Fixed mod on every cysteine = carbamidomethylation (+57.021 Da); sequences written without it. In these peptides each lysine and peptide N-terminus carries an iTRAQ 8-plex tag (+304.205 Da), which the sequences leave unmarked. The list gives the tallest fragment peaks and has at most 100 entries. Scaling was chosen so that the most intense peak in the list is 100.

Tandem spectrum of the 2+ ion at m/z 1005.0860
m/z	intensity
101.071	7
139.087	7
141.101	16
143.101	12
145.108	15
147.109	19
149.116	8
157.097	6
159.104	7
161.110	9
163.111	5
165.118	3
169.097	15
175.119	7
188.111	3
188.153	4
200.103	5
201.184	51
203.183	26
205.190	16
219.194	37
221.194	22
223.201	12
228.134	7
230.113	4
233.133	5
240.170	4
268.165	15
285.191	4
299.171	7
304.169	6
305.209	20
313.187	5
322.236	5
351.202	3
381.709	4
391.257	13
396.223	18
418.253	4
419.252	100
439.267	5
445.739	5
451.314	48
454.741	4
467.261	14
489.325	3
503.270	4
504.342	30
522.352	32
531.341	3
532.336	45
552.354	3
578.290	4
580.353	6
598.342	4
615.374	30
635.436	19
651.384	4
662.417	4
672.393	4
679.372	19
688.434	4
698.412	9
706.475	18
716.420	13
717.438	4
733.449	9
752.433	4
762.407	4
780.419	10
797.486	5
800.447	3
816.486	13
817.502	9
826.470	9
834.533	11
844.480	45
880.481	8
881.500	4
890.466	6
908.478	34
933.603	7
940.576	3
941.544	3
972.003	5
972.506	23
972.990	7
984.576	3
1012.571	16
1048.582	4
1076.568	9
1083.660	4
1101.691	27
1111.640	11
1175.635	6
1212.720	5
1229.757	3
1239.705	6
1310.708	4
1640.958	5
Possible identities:
#1 NLM(ox)TQPAVQALAK (prob. 99%)
Modifications: oxidation on M3 | Chemical formula: C74[13C]14H153N23[15N]2O25S | Calculated monoisotopic mass: 2008.1601 Da | Error: -1.3 ppm | Intensity explained: 60% | Protein: Eukaryotic translation initiation factor 3 subunit M (PTTT1_LOCUS25310, A0A8J9S7X9) | Organism: Phaeodactylum tricornutum | Order taken from the database: P6-A7
Annotation: [(451.31, "y1"), (522.35, "y2"), (635.44, "y3"), (706.48, "y4"), (834.53, "y5"), (933.60, "y6"), (1101.69, "y8"), (1229.76, "y9"), (615.37, "y9^2+"), (419.25, "b1"), (532.34, "b2"), (679.37, "b3"), (780.42, "b4"), (908.48, "b5"), (1076.57, "b7"), (1175.64, "b8"), (817.50, "y5-NH3"), (1212.72, "y9-NH3"), (716.42, "b4-CH4SO"), (762.41, "b4-H2O"), (844.48, "b5-CH4SO"), (890.47, "b5-H2O"), (1012.57, "b7-CH4SO"), (1111.64, "b8-CH4SO"), (391.26, "a1"), (504.34, "a2"), (651.38, "a3"), (880.48, "a5"), (141.10, "internal-PA-CO"), (169.10, "internal-PA"), (200.10, "internal-QA"), (228.13, "internal-VQ"), (230.11, "internal-TQ"), (268.17, "internal-PAV"), (299.17, "internal-AVQ"), (313.19, "internal-QAL"), (396.22, "internal-QPAV"), (467.26, "internal-PAVQA"), (101.07, "imm Q"), (305.21, "cleaved tag")]

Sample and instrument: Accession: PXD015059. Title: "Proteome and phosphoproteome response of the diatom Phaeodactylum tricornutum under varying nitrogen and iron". The sample was taken from Phaeodactylum tricornutum. The sample: material: cells. Enzymatic digestion was performed using trypsin. The spectra were recorded on LTQ Orbitrap Velos.